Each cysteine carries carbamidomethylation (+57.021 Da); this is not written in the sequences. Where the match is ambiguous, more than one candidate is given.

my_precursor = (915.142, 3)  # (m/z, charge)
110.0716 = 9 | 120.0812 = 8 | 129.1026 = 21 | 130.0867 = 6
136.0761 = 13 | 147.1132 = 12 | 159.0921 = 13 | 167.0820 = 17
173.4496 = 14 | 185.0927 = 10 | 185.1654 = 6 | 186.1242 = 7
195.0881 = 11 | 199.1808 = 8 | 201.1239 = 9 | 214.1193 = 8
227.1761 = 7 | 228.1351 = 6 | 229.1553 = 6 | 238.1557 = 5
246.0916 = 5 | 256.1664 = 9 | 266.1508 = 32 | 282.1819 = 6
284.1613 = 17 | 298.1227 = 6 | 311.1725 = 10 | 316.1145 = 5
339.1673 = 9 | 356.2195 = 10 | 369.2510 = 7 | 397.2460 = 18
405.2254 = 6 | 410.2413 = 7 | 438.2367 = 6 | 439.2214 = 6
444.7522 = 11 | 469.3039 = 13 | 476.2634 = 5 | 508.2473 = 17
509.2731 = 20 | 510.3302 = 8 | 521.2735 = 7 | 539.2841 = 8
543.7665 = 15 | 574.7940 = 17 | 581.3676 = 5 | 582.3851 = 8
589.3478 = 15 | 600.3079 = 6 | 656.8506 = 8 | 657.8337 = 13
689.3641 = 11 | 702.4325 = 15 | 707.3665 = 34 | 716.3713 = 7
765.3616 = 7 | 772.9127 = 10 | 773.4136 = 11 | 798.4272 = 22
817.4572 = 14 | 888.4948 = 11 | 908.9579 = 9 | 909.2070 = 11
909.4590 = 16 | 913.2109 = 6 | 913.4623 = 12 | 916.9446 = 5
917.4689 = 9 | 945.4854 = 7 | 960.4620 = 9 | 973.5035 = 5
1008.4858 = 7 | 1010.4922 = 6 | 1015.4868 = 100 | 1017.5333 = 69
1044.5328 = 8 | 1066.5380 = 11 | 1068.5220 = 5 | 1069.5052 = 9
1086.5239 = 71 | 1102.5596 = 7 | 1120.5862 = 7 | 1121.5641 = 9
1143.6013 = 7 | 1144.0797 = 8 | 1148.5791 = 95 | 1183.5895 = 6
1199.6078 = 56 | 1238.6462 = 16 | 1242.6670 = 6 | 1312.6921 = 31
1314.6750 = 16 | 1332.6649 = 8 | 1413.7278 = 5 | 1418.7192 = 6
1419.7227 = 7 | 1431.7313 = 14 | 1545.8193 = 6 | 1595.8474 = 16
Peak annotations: 110.0716: Imm-H, 129.1026: y1-H2O, 130.0867: y1-NH3, 136.0761: Imm-Y, 147.1132: y1, 167.0820: int PS-H2O, 185.0927: int PS, 195.0881: b2, 199.1808: int LI-CO, 227.1761: int LI, 266.1508: int PSV-H2O, 282.1819: int PIA, 284.1613: int PSV, 316.1145: int DAE, 397.2460: int PSVI, 405.2254: b4, 439.2214: y3, 444.7522: b9²⁺, 476.2634: b5, 508.2473: y8²⁺, 509.2731: b10²⁺, 510.3302: int PSVII, 543.7665: y9²⁺, 574.7940: b11²⁺, 581.3676: int PSVIIA, 589.3478: b6, 600.3079: y10²⁺, 656.8506: y11²⁺, 657.8337: b13-H2O²⁺, 689.3641: y5, 702.4325: b7, 707.3665: b14-H2O²⁺, 716.3713: b14²⁺, 772.9127: b15²⁺, 773.4136: b15²⁺+i, 798.4272: y14²⁺, 817.4572: b8, 888.4948: b9, 1015.4868: y8, 1017.5333: b10, 1068.5220: y9-H2O, 1069.5052: y9-NH3, 1086.5239: y9, 1120.5862: a11, 1148.5791: b11, 1199.6078: y10, 1312.6921: y11, 1332.6649: b13, 1413.7278: b14-H2O, 1431.7313: b14, 1595.8474: y14
Candidates, best first:
* HGPIALIDAEMPSVIIAPNDHLYEK (99%)
Modifications: none
Elemental formula: C124H195N31O37S
Monoisotopic mass: 2742.4051 Da
Bond coverage: 17 of 24
Measured neutral mass: 2742.404 Da

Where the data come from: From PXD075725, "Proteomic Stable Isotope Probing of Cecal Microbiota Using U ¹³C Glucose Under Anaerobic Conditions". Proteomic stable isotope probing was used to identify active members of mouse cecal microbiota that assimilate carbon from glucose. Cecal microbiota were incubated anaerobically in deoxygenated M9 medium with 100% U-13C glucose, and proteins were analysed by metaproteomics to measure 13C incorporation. Sample conditions: organism: mouse cecal microbiota; treatment: 100% U-13C glucose labelling; medium: deoxygenated M9 medium with 0.3 g/L sodium thioglycolate; setting: anaerobic incubation. Proteins were subjected to digestion with trypsin. The fragmentation method was HCD, and the measurements were made on Orbitrap Fusion Lumos.